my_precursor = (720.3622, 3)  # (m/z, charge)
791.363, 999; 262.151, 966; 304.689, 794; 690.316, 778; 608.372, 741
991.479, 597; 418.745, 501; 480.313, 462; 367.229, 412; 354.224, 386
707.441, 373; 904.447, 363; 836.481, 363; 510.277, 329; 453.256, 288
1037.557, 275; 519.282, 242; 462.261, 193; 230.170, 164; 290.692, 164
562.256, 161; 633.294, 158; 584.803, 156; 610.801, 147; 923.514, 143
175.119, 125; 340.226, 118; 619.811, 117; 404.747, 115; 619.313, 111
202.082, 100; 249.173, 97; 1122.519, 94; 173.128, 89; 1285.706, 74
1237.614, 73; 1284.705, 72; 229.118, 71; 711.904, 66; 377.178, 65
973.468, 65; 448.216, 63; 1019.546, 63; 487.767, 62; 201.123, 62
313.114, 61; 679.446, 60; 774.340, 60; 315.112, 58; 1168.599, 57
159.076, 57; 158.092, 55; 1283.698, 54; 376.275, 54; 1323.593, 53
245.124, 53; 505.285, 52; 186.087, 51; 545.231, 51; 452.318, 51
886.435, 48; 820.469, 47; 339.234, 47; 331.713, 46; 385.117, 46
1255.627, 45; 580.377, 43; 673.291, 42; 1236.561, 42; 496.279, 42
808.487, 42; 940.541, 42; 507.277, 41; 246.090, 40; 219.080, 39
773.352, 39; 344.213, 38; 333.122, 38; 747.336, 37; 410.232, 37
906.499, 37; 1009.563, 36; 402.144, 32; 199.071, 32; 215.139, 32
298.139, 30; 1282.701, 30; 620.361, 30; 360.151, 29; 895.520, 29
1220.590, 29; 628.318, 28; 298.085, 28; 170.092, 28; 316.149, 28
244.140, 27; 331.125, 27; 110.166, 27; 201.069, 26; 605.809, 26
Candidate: (+229.16)-HIQVESNMSLTGANADSR (confidence 0.99)
Elemental formula: C85[13C]4H148N27[15N]O32S
Intensity explained: 88%
Backbone bonds with an ion: 17 of 17
Residues whose order the peaks leave open: none
Interpreted peaks:
175.12 → y1
262.15 → y2
377.18 → y3
448.22 → y4
562.26 → y5
633.29 → y6
690.32 → y7
791.36 → y8
904.45 → y9
991.48 → y10
1122.52 → y11
1236.56 → y12
1323.59 → y13
367.23 → b1
480.31 → b2
608.37 → b3
304.69 → b3^2+
707.44 → b4
354.22 → b4^2+
836.48 → b5
418.75 → b5^2+
923.51 → b6
462.26 → b6^2+
1037.56 → b7
519.28 → b7^2+
1168.60 → b8
584.80 → b8^2+
1255.63 → b9
628.32 → b9^2+
158.09 → y1-NH3
244.14 → y2-H2O
245.12 → y2-NH3
360.15 → y3-NH3
545.23 → y5-NH3
673.29 → y7-NH3
773.35 → y8-H2O
774.34 → y8-NH3
886.44 → y9-H2O
973.47 → y10-H2O
410.23 → b5-NH3^2+
453.26 → b6-H2O^2+
1019.55 → b7-H2O
510.28 → b7-H2O^2+
1237.61 → b9-H2O
619.31 → b9-H2O^2+
619.81 → b9-NH3^2+
339.23 → a1
452.32 → a2
580.38 → a3
679.45 → a4
808.49 → a5
895.52 → a6
1009.56 → a7
159.08 → int. TG
173.13 → int. SL-CO
186.09 → int. AN
201.07 → int. MS-H2O
201.12 → int. SL
202.08 → int. SN
215.14 → int. LT
219.08 → int. MS
229.12 → int. VE
246.09 → int. NM
298.14 → int. VES-H2O
313.11 → int. ESN-H2O
315.11 → int. SNM-H2O
316.15 → int. VES
331.13 → int. ESN
333.12 → int. SNM
230.17 → tag ion

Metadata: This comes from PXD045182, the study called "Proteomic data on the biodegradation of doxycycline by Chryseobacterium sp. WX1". Species: Chryseobacterium sp. P567. Sample details: strain: WX1; material: cells; time: 24 h; medium: doxycycline degradation medium. enzyme=trypsin. Instrument and fragmentation method: Orbitrap Exploris 480, HCD.